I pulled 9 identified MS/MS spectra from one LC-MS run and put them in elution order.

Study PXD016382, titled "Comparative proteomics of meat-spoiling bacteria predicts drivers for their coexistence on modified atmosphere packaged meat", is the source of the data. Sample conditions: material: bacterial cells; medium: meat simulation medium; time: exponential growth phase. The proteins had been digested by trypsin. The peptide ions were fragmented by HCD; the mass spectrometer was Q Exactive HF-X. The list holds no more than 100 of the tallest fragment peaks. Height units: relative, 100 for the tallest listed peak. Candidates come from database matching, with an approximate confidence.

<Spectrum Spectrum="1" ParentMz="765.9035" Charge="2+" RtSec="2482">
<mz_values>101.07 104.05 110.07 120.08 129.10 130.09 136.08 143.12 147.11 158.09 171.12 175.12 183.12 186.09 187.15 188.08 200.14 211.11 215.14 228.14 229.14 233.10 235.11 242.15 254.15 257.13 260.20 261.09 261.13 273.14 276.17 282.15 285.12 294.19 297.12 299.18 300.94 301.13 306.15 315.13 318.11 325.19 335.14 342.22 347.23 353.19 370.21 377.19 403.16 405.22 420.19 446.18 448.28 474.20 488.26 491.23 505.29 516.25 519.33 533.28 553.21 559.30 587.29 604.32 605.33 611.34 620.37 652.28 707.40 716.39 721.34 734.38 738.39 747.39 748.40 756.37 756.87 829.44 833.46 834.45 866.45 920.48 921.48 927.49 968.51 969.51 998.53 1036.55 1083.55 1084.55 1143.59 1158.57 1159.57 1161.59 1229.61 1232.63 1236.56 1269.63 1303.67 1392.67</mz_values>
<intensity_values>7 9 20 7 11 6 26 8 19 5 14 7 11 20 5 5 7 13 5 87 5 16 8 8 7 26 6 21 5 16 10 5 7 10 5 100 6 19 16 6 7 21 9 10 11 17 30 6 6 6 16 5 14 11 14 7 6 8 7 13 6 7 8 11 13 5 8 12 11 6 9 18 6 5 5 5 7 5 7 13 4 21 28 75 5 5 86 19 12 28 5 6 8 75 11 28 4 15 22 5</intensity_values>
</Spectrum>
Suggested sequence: LNAAYAYGSTATSIK [0.98]
Chemical formula: C68H107N17O23
Explained intensity: 57%
Order taken from the database: L1-N2, Y7-G8
Fragment assignments: {"y1-H2O": 129.10, "y1-NH3": 130.09, "Imm-Y": 136.08, "y1": 147.11, "internal NA-CO": 158.09, "internal NA": 186.09, "a2": 200.14, "b2-NH3": 211.11, "b2": 228.14, "internal AY": 235.11, "internal NAA": 257.13, "y2": 260.20, "b3-NH3": 282.15, "b3": 299.18, "internal AAY": 306.15, "a4": 342.22, "y3": 347.23, "b4-NH3": 353.19, "b4": 370.21, "internal AAYA": 377.19, "internal NAAY": 420.19, "y4": 448.28, "b5-NH3": 516.25, "y5": 519.33, "b5": 533.28, "b6-NH3": 587.29, "b6": 604.32, "y6": 620.37, "y7": 707.40, "y8-NH3": 747.39, "y9": 927.49, "y10": 998.53, "y11-H2O": 1143.59, "y11": 1161.59, "y12": 1232.63, "y13": 1303.67}

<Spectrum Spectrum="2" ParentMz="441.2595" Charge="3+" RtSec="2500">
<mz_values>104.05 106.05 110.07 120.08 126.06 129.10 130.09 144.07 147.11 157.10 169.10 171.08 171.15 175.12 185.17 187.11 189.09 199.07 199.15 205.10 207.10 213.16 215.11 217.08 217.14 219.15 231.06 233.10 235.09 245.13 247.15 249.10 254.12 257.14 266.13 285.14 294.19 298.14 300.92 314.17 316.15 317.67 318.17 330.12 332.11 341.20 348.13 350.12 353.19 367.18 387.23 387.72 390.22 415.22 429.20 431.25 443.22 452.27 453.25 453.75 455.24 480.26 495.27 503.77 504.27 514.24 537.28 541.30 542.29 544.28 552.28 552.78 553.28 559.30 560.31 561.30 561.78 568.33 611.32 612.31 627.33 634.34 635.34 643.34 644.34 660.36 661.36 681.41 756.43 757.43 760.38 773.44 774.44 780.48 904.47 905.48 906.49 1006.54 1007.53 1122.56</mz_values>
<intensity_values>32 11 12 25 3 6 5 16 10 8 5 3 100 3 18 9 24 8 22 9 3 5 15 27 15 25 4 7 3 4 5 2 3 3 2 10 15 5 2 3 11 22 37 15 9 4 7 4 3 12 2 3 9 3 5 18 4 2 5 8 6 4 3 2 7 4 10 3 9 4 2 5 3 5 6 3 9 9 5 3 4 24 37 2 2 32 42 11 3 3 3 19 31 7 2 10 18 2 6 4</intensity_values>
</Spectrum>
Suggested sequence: LVDDVVIINHGK [0.90]
Chemical formula: C59H100N16O18
Explained intensity: 11%
Order taken from the database: L1-V2, H10-G11
Fragment assignments: {"Imm-H": 110.07, "y1-H2O": 129.10, "y1-NH3": 130.09, "y1": 147.11, "a2": 185.17, "y2-NH3": 187.11, "b2": 213.16, "y3": 341.20, "b4": 443.22, "y4": 455.24, "b5": 542.29, "y5": 568.33, "y6": 681.41, "y7": 780.48}
Another precursor seems to contribute: VVDTMITQHFK [z=3] - b2 199.15, y2 294.19, b3 314.17, b4 415.22, y3 431.25, y4 559.30, y5 660.36, y6 773.44

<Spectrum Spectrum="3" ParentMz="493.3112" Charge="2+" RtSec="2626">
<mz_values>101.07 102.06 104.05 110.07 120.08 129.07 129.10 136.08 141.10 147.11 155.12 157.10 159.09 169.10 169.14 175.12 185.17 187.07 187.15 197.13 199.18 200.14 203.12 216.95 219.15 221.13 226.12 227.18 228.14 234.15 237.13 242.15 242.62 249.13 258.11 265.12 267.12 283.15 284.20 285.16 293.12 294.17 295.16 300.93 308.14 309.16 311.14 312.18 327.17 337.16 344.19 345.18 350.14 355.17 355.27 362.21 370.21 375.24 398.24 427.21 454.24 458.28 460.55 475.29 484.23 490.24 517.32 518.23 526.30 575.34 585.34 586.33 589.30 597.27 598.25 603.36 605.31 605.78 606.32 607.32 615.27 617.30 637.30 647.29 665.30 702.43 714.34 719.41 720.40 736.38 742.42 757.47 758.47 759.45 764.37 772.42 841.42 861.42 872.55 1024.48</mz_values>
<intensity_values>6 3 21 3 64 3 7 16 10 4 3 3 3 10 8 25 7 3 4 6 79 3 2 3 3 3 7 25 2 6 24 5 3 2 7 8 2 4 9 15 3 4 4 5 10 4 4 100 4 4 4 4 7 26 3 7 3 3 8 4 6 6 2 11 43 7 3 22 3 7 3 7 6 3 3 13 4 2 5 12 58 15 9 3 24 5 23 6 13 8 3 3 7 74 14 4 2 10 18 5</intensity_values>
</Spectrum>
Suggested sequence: ILGVQLQSK [0.99]
Chemical formula: C44H80N12O13
Explained intensity: 27%
Order taken from the database: none
Fragment assignments: {"Imm-Q": 101.07, "y1-H2O": 129.10, "y1": 147.11, "a2": 199.18, "b2": 227.18, "y2": 234.15, "b3": 284.20, "internal GVQ": 285.16, "y3-H2O": 344.19, "y3-NH3": 345.18, "y3": 362.21, "internal QLQ": 370.21, "internal LGVQ": 398.24, "y4": 475.29, "y5-H2O": 585.34, "y5-NH3": 586.33, "y5": 603.36, "y6": 702.43, "y7-NH3": 742.42, "y7": 759.45}
Another precursor seems to contribute: VPAGEYFVMGDHR [z=3] - y1 175.12, b2 197.13, y2 312.18, y3 427.21, b5 454.24, y4 484.23, y5 615.27, b6 617.30, y6 714.34, b7 764.37, y7 861.42, y8 1024.48

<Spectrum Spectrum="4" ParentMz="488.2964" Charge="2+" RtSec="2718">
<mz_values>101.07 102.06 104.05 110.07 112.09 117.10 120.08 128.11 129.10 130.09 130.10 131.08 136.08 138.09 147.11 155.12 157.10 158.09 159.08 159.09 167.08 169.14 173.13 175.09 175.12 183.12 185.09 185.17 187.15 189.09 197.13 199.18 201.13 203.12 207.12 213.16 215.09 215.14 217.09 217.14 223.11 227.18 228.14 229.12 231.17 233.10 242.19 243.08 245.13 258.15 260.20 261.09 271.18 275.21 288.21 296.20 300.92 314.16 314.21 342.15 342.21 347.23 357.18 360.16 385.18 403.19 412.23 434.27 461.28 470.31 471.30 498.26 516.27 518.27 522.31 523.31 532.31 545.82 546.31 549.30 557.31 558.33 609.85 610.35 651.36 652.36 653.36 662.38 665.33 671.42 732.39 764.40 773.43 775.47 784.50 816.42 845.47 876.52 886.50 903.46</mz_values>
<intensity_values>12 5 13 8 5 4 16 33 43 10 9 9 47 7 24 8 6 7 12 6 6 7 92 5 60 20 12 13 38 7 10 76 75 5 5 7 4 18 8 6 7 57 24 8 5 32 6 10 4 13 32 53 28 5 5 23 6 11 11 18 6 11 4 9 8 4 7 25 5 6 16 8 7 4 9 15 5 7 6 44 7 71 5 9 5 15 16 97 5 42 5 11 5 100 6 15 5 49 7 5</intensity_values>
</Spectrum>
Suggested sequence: VTILDSSLK [0.99]
Chemical formula: C43H78N10O15
Explained intensity: 37%
Order taken from the database: none
Fragment assignments: {"y1-H2O": 129.10, "y1-NH3": 130.09, "y1": 147.11, "a2": 173.13, "b2-H2O": 183.12, "b2": 201.13, "y2-H2O": 242.19, "y2": 260.20, "b3-H2O": 296.20, "b3": 314.21, "internal ILD": 342.21, "y3": 347.23, "internal LDSS": 403.19, "y4": 434.27, "y5": 549.30, "y6": 662.38, "y7": 775.47, "y8": 876.52}

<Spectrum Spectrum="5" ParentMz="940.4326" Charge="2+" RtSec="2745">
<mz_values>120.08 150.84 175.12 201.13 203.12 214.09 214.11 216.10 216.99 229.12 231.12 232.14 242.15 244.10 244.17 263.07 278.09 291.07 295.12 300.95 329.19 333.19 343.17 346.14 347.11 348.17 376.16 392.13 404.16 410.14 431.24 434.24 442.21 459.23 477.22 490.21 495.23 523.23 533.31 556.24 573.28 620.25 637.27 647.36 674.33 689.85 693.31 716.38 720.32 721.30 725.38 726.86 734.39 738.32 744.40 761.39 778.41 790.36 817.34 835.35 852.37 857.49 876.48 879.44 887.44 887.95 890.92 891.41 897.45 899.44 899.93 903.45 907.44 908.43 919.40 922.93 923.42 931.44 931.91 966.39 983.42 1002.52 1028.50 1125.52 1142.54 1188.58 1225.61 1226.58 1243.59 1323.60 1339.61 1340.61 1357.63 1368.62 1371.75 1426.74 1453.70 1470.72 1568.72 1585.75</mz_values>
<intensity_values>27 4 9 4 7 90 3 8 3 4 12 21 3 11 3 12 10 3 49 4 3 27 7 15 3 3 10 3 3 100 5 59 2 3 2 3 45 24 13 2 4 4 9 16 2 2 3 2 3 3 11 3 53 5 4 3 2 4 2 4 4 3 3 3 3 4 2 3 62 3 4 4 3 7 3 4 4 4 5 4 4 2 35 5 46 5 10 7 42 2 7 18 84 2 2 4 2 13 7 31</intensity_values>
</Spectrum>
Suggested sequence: FM[+15.9949]DINTNMYSNVTTGR [0.99]
Chemical formula: C78H122N22O28S2
Explained intensity: 77%
Order taken from the database: F1-M2
Fragment assignments: {"Imm-F": 120.08, "y1": 175.12, "internal VT": 201.13, "internal NT": 216.10, "internal DI": 229.12, "b2-CH4SO": 231.12, "y2": 232.14, "internal M[+15.9949]D": 263.07, "b2": 295.12, "internal INT": 329.19, "y3": 333.19, "internal DIN": 343.17, "b3-CH4SO": 346.14, "internal M[+15.9949]DI": 376.16, "b3-H2O": 392.13, "b3": 410.14, "y4": 434.24, "b4-CH4SO": 459.23, "a4": 495.23, "b4": 523.23, "y5": 533.31, "b5-CH4SO": 573.28, "b5-NH3": 620.25, "b5": 637.27, "y6": 647.36, "y7-H2O": 716.38, "b6-NH3": 721.30, "y13-H2O^2+": 726.86, "y7": 734.39, "b6": 738.32, "b7": 852.37, "y8-H2O": 879.44, "y8": 897.45, "prec-CH4SO^2+": 908.43, "b8-CH4SO": 919.40, "prec-NH3^2+": 931.91, "b8-NH3": 966.39, "b8": 983.42, "y9": 1028.50, "y10-NH3": 1125.52, "y10": 1142.54, "y11": 1243.59, "y12-H2O": 1339.61, "y12-NH3": 1340.61, "y12": 1357.63, "y13-NH3": 1453.70, "y13": 1470.72, "y14-NH3": 1568.72, "y14": 1585.75}

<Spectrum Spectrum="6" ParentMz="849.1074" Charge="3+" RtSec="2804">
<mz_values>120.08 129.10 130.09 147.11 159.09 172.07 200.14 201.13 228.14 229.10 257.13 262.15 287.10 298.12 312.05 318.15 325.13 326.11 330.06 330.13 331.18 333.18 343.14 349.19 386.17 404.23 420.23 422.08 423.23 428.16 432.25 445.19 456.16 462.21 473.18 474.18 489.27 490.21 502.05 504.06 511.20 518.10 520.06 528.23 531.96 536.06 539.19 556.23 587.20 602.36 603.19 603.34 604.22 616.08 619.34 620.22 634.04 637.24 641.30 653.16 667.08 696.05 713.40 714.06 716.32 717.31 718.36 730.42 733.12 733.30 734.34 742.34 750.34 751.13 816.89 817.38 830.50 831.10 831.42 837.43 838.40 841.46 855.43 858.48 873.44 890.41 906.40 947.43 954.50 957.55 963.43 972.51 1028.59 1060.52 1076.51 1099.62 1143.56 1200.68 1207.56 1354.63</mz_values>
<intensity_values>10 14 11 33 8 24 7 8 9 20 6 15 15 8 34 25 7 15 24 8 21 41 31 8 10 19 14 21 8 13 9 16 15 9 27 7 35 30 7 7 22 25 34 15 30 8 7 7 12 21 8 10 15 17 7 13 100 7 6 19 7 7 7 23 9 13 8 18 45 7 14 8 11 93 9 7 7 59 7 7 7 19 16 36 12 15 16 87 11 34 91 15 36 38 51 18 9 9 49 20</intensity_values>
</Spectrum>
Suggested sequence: VTENGGTTIVGGGDSTAAVQQLGVADK [0.99]
Chemical formula: C105H177N31O42
Explained intensity: 23%
Order taken from the database: V1-T2, E3-I9, G11-S15
Fragment assignments: {"y1-H2O": 129.10, "y1-NH3": 130.09, "y1": 147.11, "b2": 201.13, "internal GVA": 228.14, "y2": 262.15, "internal GGGD": 287.10, "y3": 333.18, "y4": 432.25, "y5": 489.27, "y6": 602.36, "b7-H2O": 641.30, "y7-NH3": 713.40, "y7": 730.42, "b8-H2O": 742.34, "y8-NH3": 841.46, "b9-H2O": 855.43, "y8": 858.48, "b9": 873.44, "b10-H2O": 954.50, "y9": 957.55, "b10": 972.51, "y10": 1028.59, "y11": 1099.62, "y12": 1200.68}
Another precursor seems to contribute: NGGNFM[+15.9949]IGGDDAQAWK [z=2] - b2 172.07, b3 229.10, b4 343.14, y3 404.23, b5 490.21, y8 890.41, y9 947.43, y10 1060.52, y11 1207.56, y12 1354.63

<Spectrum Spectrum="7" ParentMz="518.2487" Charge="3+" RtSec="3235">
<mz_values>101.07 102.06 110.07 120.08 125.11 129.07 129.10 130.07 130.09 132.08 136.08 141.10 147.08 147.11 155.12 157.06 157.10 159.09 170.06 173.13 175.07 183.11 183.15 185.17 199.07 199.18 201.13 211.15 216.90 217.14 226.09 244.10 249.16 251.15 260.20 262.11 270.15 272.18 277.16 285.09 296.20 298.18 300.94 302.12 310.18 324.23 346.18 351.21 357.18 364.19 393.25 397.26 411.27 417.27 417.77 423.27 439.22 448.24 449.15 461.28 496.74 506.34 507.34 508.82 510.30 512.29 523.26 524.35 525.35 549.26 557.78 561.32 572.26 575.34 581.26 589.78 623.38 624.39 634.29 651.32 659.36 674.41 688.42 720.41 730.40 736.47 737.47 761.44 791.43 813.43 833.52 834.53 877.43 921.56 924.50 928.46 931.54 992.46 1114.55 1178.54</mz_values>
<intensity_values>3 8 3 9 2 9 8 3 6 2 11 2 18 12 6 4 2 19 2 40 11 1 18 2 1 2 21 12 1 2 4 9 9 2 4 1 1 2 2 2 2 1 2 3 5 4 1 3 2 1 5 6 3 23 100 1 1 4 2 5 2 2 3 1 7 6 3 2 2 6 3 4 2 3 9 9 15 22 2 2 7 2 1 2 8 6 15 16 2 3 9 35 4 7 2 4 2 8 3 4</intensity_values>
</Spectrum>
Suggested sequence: SSSIWDM[+15.9949]AFDHLK [0.99]
Chemical formula: C69H101N17O22S
Explained intensity: 26%
Order taken from the database: none
Fragment assignments: {"Imm-H": 110.07, "Imm-F": 120.08, "y1-H2O": 129.10, "y1-NH3": 130.09, "a2": 147.08, "y1": 147.11, "b2-H2O": 157.06, "Imm-W": 159.09, "b2": 175.07, "b3-H2O": 244.10, "y2": 260.20, "b3": 262.11, "b4-H2O": 357.18, "y3": 397.26, "y7^2+": 439.22, "internal WDM[+15.9949]": 449.15, "y8^2+": 496.74, "y4": 512.29, "y9-CH4SO^2+": 557.78, "y9-NH3^2+": 581.26, "y9^2+": 589.78, "y5": 659.36, "y6": 730.40, "y7-CH4SO": 813.43, "y7": 877.43, "y8-CH4SO": 928.46, "y8": 992.46, "y9-CH4SO": 1114.55, "y9": 1178.54}
Another precursor seems to contribute: LSPLLSIYK [z=2] - b2 201.13, b3 298.18, y2 310.18, b4 411.27, y3 423.27, y4 510.30, b5 524.35, y5 623.38, y6 736.47, y7 833.52

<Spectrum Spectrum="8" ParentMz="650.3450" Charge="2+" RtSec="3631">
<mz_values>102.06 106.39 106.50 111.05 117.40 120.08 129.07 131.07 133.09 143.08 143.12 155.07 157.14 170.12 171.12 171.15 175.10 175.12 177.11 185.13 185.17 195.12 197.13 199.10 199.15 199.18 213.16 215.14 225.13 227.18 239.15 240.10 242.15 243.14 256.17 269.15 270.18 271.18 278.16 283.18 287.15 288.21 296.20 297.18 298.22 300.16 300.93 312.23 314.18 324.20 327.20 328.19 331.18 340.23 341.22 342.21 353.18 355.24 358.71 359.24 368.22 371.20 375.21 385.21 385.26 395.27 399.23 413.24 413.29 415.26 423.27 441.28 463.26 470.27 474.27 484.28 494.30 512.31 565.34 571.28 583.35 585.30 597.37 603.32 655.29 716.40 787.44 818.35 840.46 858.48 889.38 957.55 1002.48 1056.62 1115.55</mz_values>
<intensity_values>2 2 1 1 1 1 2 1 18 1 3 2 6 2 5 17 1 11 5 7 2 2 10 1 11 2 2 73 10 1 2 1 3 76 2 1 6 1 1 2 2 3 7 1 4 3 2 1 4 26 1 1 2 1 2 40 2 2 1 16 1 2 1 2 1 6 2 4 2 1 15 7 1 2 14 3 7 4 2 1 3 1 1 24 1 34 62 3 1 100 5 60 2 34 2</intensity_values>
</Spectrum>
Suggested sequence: AILLAYFDDMK [0.90]
Chemical formula: C61H94N12O17S
Explained intensity: 4%
Source protein: Regulatory protein, TetR (C122C_1596, A0A9Q3SW05)
Species: Leuconostoc gasicomitatum
Order taken from the database: A1-I2, F7-D9, M10-K11
Fragment assignments: {"Imm-F": 120.08, "a2": 157.14, "b2": 185.13, "y2": 278.16, "b3": 298.22, "y5": 655.29, "y6": 818.35, "y7": 889.38, "y8": 1002.48, "y9": 1115.55}
Another precursor seems to contribute: EIVVAALEDALR [z=2] - y1 175.12, b2 243.14, y2 288.21, b3 342.21, y3 359.24, b4 441.28, y4 474.27, b5 512.31, b6 583.35, y5 603.32, y6 716.40, y7 787.44, y8 858.48, y9 957.55, y10 1056.62

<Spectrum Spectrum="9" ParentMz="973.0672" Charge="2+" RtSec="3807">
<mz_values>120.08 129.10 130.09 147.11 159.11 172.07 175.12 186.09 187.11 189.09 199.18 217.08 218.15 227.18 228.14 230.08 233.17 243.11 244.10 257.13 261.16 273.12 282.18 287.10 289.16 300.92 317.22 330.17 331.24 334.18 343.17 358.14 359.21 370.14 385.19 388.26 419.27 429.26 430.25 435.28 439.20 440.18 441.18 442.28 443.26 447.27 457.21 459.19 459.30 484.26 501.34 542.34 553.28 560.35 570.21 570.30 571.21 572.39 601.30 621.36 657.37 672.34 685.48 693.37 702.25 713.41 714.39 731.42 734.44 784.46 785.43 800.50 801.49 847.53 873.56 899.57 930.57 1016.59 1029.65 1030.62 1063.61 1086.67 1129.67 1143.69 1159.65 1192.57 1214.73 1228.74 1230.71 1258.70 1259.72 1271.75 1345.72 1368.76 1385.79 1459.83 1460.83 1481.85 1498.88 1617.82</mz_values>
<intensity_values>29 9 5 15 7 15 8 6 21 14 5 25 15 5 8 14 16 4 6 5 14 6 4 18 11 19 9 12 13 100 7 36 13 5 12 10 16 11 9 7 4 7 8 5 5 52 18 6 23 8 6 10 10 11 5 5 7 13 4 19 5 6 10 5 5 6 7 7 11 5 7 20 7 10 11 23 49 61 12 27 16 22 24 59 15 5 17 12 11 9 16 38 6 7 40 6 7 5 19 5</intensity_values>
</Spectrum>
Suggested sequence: SVFILNGAGGVGSTLIQLAK [0.90]
Chemical formula: C88H149N23O26
Explained intensity: 51%
Source protein: Zinc-type alcohol dehydrogenase-like protein (KII88_06370, A0AB35FZQ7)
Species: Leuconostoc gelidum
Order taken from the database: S1-V2, G10-V11, S13-L15
Fragment assignments: {"Imm-F": 120.08, "y1-H2O": 129.10, "y1-NH3": 130.09, "y1": 147.11, "a2": 159.11, "internal NG": 172.07, "internal GAG": 186.09, "b2": 187.11, "internal ST": 189.09, "internal IL-CO": 199.18, "y2": 218.15, "internal IL": 227.18, "internal LN": 228.14, "internal FI-CO": 233.17, "internal NGA": 243.11, "internal FI": 261.16, "y3": 331.24, "b3": 334.18, "a4": 419.27, "y4-NH3": 442.28, "b4": 447.27, "y4": 459.30, "b5-H2O": 542.34, "b5": 560.35, "y5": 572.39, "b6-NH3": 657.37, "b7-H2O": 713.41, "b7-NH3": 714.39, "b7": 731.42, "b8-NH3": 785.43, "y8": 873.56, "y9": 930.57, "y11": 1086.67, "y12": 1143.69, "y13": 1214.73, "y14": 1271.75, "y15-NH3": 1368.76, "y15": 1385.79, "y16-NH3": 1481.85, "y16": 1498.88}